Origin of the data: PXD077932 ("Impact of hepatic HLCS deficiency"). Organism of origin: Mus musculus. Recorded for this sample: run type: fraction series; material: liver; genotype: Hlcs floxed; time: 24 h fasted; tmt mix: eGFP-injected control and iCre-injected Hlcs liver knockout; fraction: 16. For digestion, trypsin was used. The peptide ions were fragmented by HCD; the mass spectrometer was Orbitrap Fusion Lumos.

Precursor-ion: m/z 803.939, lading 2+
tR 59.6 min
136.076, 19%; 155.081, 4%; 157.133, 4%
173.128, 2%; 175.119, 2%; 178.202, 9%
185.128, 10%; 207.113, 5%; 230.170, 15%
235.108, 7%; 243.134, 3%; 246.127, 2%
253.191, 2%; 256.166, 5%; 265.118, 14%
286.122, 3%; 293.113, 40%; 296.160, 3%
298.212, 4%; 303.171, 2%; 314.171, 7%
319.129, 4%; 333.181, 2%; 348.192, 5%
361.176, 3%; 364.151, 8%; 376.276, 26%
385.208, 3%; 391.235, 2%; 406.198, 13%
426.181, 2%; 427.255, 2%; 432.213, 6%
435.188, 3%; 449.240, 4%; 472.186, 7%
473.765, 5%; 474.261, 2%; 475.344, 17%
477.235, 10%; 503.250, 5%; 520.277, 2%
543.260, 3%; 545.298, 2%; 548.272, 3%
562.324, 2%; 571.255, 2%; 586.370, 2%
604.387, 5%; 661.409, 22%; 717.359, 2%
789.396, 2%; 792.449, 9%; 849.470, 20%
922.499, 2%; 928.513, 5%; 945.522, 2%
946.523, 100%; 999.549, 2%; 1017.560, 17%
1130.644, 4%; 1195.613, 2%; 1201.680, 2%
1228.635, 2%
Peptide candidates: {"YEIALAPGMGEVK(tmt)": "99%"}
Modified residues: a TMT 6/10/11-plex tag on K13
Chemical formula: C70[13C]4H120N15[15N]O21S
Theoretical neutral mass: 1605.8639 Da
Explained intensity: 80%
Bonds covered: 11 of 12
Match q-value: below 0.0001
Protein's organism: Mus musculus
Measured neutral mass: 1605.863 Da
Order not fixed by the main ion series: Y1-E2
Ion assignments:
136.076, 19% imm Y; 155.081, 4% int. PG; 157.133, 4% int. IA-CO
173.128, 2% ?; 175.119, 2% ?; 178.202, 9% ?
185.128, 10% int. IA; 207.113, 5% ?; 230.170, 15% whole tag
235.108, 7% ?; 243.134, 3% int. EI; 246.127, 2% ?
253.191, 2% ?; 256.166, 5% int. ALA; 265.118, 14% a(2)
286.122, 3% int. PGM; 293.113, 40% b(2); 296.160, 3% int. EIA-H2O
298.212, 4% int. IAL; 303.171, 2% ?; 314.171, 7% int. EIA
319.129, 4% ?; 333.181, 2% ?; 348.192, 5% ?
361.176, 3% ?; 364.151, 8% ?; 376.276, 26% y(1)
385.208, 3% ?; 391.235, 2% ?; 406.198, 13% b(3)
426.181, 2% ?; 427.255, 2% int. EIAL; 432.213, 6% ?
435.188, 3% ?; 449.240, 4% a(4); 472.186, 7% int. PGMGE
473.765, 5% y(7) 2+; 474.261, 2% ?; 475.344, 17% y(2)
477.235, 10% b(4); 503.250, 5% ?; 520.277, 2% ?
543.260, 3% ?; 545.298, 2% ?; 548.272, 3% ?
562.324, 2% ?; 571.255, 2% int. PGMGEV; 586.370, 2% y(3)-H2O
604.387, 5% y(3); 661.409, 22% y(4); 717.359, 2% ?
789.396, 2% ?; 792.449, 9% y(5); 849.470, 20% y(6)
922.499, 2% ?; 928.513, 5% y(7)-H2O; 945.522, 2% ?
946.523, 100% y(7); 999.549, 2% y(8)-H2O; 1017.560, 17% y(8)
1130.644, 4% y(9); 1195.613, 2% ?; 1201.680, 2% y(10)
1228.635, 2% ?